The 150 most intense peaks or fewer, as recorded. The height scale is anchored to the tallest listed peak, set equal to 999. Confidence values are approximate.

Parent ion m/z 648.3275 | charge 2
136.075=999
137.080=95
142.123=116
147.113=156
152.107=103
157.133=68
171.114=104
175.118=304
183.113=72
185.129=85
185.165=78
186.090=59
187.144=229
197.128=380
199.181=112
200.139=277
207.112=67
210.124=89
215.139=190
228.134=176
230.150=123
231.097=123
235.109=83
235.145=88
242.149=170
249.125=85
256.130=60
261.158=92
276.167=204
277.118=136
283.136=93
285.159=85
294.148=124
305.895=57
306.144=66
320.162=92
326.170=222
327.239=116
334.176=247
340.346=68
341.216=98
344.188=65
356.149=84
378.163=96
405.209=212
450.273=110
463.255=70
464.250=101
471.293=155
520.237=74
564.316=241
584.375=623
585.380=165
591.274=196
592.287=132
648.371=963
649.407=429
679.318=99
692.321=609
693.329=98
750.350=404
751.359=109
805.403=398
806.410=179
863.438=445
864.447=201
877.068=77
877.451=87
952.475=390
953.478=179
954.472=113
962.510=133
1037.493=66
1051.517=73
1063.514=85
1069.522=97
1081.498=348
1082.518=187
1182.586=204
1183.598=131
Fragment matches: 175.118: y1 | 276.167: y2 | 405.209: y3 | 520.237: y4 | 591.274: y5 | 692.321: y6 | 805.403: y7 | 952.475: y8 | 215.139: b2 | 1063.514: y9-H2O | 197.128: b2-H2O | 326.170: b3-H2O | 187.144: a2 | 378.163: internal TEF | 693.329: y6 iso1 | 806.410: y7 iso1 | 953.478: y8 iso1
Rank 1: LTEFLTADETR
Confidence: 99%
Close rivals: none in contention
Mods: none | Mass error: -0.0 ppm | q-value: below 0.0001 | Organism: Cupriavidus metallidurans | Neutral mass: 1294.640 Da

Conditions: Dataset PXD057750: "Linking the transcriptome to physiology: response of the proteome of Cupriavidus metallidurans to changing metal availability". The sample was prepared from Cupriavidus metallidurans CH34. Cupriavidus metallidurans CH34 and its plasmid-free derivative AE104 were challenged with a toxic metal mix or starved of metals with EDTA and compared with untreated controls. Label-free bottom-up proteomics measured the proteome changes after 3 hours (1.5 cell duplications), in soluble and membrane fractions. Experimental condition: medium: Tris-buffered mineral salt medium with sodium gluconate. Protease: trypsin. The measurements used Orbitrap Exploris 480 as the mass spectrometer and HCD for fragmentation.